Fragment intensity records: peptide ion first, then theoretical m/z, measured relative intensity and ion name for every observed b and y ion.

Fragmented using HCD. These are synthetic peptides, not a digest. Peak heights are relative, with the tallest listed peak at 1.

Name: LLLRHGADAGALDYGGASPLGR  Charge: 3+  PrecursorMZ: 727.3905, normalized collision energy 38
  mz: 175.119, int: 0.152 "y1"
  mz: 221.642, int: 0.023 "y4^2"
  mz: 227.175, int: 0.141 "b2"
  mz: 232.140, int: 0.063 "y2"
  mz: 317.213, int: 0.024 "b5^2"
  mz: 340.259, int: 0.009 "b3"
  mz: 345.224, int: 0.031 "y3"
  mz: 345.724, int: 0.067 "b6^2"
  mz: 381.243, int: 0.088 "b7^2"
  mz: 438.756, int: 0.617 "b8^2"
  mz: 442.277, int: 0.243 "y4"
  mz: 474.275, int: 0.251 "b9^2"
  mz: 496.361, int: 0.132 "b4"
  mz: 502.785, int: 1.000 "b10^2"
  mz: 529.309, int: 0.221 "y5"
  mz: 538.304, int: 0.314 "b11^2"
  mz: 594.846, int: 0.014 "b12^2"
  mz: 600.346, int: 0.098 "y6"
  mz: 633.419, int: 0.060 "b5"
  mz: 652.359, int: 0.168 "b13^2"
  mz: 657.368, int: 0.302 "y7"
  mz: 690.441, int: 0.022 "b6"
  mz: 714.389, int: 0.840 "y8"
  mz: 761.478, int: 0.037 "b7"
  mz: 826.431, int: 0.010 "b17^2"
  mz: 876.505, int: 0.243 "b8"
  mz: 877.453, int: 0.466 "y9"
  mz: 947.542, int: 0.027 "b9"
  mz: 992.480, int: 0.341 "y10"
  mz: 1004.564, int: 0.113 "b10"
  mz: 1075.601, int: 0.150 "b11"
  mz: 1105.564, int: 0.075 "y11"
  mz: 1176.601, int: 0.016 "y12"
  mz: 1188.685, int: 0.013 "b12"
  mz: 1233.622, int: 0.023 "y13"
  mz: 1303.712, int: 0.089 "b13"

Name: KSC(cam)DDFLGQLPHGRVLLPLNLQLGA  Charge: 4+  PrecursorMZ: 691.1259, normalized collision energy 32
  mz: 147.076, int: 0.417 "y2"
  mz: 216.134, int: 0.019 "b2"
  mz: 260.160, int: 0.235 "y3"
  mz: 388.219, int: 0.012 "y4"
  mz: 433.689, int: 0.013 "b7^2"
  mz: 462.200, int: 0.011 "b8^2"
  mz: 491.192, int: 0.040 "b4"
  mz: 526.229, int: 0.024 "b9^2"
  mz: 537.928, int: 0.014 "b14^3"
  mz: 570.951, int: 0.025 "b15^3"
  mz: 582.771, int: 0.016 "b10^2"
  mz: 606.219, int: 0.069 "b5"
  mz: 608.646, int: 0.052 "b16^3"
  mz: 646.340, int: 0.244 "b17^3"
  mz: 670.405, int: 0.016 "y19^3"
  mz: 678.691, int: 0.147 "b18^3"
  mz: 699.827, int: 0.019 "b12^2"
  mz: 716.386, int: 0.325 "b19^3"
  mz: 753.287, int: 0.084 "b6"
  mz: 754.400, int: 1.000 "b20^3"
  mz: 792.095, int: 0.259 "b21^3"
  mz: 806.388, int: 0.015 "b14^2"
  mz: 834.781, int: 0.118 "b22^3"
  mz: 855.923, int: 0.022 "b15^2"
  mz: 866.371, int: 0.036 "b7"
  mz: 872.476, int: 0.012 "b23^3"
  mz: 912.465, int: 0.104 "b16^2"
  mz: 923.393, int: 0.019 "b8"
  mz: 969.007, int: 0.480 "b17^2"
  mz: 1017.533, int: 0.014 "b18^2"
  mz: 1051.451, int: 0.047 "b9"
  mz: 1074.075, int: 0.127 "b19^2"
  mz: 1131.097, int: 0.199 "b20^2"
  mz: 1164.535, int: 0.044 "b10"
  mz: 1187.639, int: 0.070 "b21^2"

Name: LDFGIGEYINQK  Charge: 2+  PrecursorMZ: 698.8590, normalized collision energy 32
  mz: 147.113, int: 0.055 "y1"
  mz: 229.118, int: 0.349 "b2"
  mz: 275.171, int: 0.093 "y2"
  mz: 376.187, int: 0.049 "b3"
  mz: 389.214, int: 0.490 "y3"
  mz: 433.208, int: 0.305 "b4"
  mz: 482.759, int: 0.027 "y8^2"
  mz: 502.298, int: 0.176 "y4"
  mz: 546.292, int: 0.050 "b5"
  mz: 584.803, int: 0.035 "y10^2"
  mz: 603.314, int: 0.008 "b6"
  mz: 665.362, int: 0.256 "y5"
  mz: 732.356, int: 0.011 "b7"
  mz: 794.404, int: 0.113 "y6"
  mz: 851.426, int: 1.000 "y7"
  mz: 895.420, int: 0.017 "b8"
  mz: 964.510, int: 0.144 "y8"
  mz: 1008.504, int: 0.003 "b9"
  mz: 1021.531, int: 0.296 "y9"
  mz: 1168.600, int: 0.094 "y10"
  mz: 1283.627, int: 0.054 "y11"